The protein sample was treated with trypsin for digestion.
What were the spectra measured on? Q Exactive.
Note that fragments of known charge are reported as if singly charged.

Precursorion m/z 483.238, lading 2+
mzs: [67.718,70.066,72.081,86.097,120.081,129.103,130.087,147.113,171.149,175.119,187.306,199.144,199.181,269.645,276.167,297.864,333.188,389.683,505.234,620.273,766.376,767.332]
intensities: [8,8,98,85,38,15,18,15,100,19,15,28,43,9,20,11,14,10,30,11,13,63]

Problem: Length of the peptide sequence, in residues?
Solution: Peptide length = 9 residues.

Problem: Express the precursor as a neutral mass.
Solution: Applying (m/z − 1.00728) × 2 yields 964.461 Da.

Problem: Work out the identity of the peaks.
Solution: [(175.12, "y1"), (333.19, "y3"), (505.23, "y5"), (767.33, "y7"), (199.14, "b2"), (171.15, "a2"), (72.08, "immonium V"), (120.08, "immonium F")]

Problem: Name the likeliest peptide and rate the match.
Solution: VVFDGDTGR (prob. 99%)

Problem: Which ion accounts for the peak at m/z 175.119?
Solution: m/z 175.119 = y1; the last residue (R), charge 1+.

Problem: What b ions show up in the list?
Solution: b2.

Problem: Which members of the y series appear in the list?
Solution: y1, y3, y5 and y7.